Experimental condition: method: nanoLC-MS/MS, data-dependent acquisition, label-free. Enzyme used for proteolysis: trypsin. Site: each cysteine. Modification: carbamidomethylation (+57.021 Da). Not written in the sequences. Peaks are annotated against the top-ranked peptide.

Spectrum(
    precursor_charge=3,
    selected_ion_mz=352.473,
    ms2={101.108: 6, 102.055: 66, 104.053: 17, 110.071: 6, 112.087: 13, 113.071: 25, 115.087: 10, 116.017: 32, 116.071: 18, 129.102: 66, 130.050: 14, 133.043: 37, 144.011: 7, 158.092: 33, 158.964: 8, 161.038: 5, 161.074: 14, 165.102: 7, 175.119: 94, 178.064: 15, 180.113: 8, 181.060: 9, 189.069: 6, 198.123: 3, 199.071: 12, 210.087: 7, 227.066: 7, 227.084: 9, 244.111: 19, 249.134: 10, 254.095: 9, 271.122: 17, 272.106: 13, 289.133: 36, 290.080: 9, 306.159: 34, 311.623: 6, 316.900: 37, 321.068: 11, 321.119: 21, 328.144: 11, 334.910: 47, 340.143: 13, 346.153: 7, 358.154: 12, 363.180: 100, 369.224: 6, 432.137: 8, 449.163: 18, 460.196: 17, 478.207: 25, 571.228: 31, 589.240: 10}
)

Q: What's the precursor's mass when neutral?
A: 1054.397 Da, calculated as (m/z − 1.00728) × 3.

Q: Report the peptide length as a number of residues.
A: The peptide is 8 residues long.

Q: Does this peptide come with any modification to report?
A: Negative.

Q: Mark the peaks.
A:
175.119: y1 +R
306.159: y2 +M
363.180: y3 +G
478.207: y4 +D
289.133: b2 +KC
449.163: b3 +C
158.092: y1-NH3
346.153: y3-NH3
460.196: y4-H2O
589.240: y5-H2O
271.122: b2-H2O
272.106: b2-NH3
432.137: b3-NH3
101.108: a1
161.074: int(GM-CO)
189.069: int(GM)
290.080: int(CE)
321.068: int(CC)
102.055: imm(E)
104.053: imm(M)
112.087: imm(R-NH3)
133.043: imm(C(cam))

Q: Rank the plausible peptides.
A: KCCEDGMR, probability 99%

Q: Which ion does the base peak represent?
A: The peak at m/z 363.180 belongs to y3, i.e. the last 3 residues (GMR), charge 1+.